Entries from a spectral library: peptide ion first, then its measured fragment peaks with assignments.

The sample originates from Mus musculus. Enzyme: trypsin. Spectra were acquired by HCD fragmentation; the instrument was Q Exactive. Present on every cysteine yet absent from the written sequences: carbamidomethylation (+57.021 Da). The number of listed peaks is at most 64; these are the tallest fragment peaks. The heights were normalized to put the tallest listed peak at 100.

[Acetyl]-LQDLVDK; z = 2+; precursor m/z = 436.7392
70.066 | 13.5
72.045 | 5.1
72.081 | 19.0 "immonium V"
84.045 | 8.1 "immonium Q-NH3"
84.081 | 16.8 "immonium K-NH3"
86.094 | 1.3
86.097 | 42.3 "immonium L/I"
88.040 | 1.5 "immonium D"
100.112 | 2.6
101.071 | 5.7 "immonium Q"
102.055 | 1.6
104.107 | 4.9
110.071 | 5.6
110.096 | 2.9
112.087 | 2.0
120.080 | 6.0
128.107 | 100.0 "a1"
129.102 | 14.4 "y1-H2O"
130.086 | 10.5 "y1-NH3"
136.075 | 3.1
143.081 | 1.8
147.112 | 18.2 "y1"
155.117 | 12.8
173.128 | 12.3
175.118 | 4.2
183.112 | 1.9
185.164 | 1.5
201.122 | 6.3 "int DL-CO"
204.648 | 3.4
204.660 | 12.2
208.096 | 1.4
221.128 | 2.1
225.122 | 2.3
226.081 | 1.9
226.117 | 3.9
229.118 | 9.4 "int DL"
238.154 | 1.9
239.139 | 1.4
244.092 | 4.9 "int QD"
244.128 | 3.5 "y2-H2O"
245.112 | 2.4 "y2-NH3"
256.165 | 2.0 "a2"
262.139 | 26.4 "y2"
266.149 | 3.5 "b2-H2O"
284.159 | 2.8 "b2"
328.186 | 2.9 "int DLV"
339.166 | 1.3
340.150 | 2.5
350.187 | 2.2 "y6-H2O++"
357.175 | 6.1 "int QDL"
361.207 | 11.2 "y3"
364.149 | 1.6
382.159 | 2.5 "b3-NH3"
399.186 | 8.7 "b3"
411.223 | 1.6
439.218 | 1.3
474.291 | 7.5 "y4"
486.328 | 1.4
512.271 | 1.4 "b4"
553.260 | 1.8
589.317 | 13.3 "y5"
699.365 | 2.6 "y6-H2O"
700.349 | 8.8 "y6-NH3"
717.376 | 4.9 "y6"
Est. probability: 0.90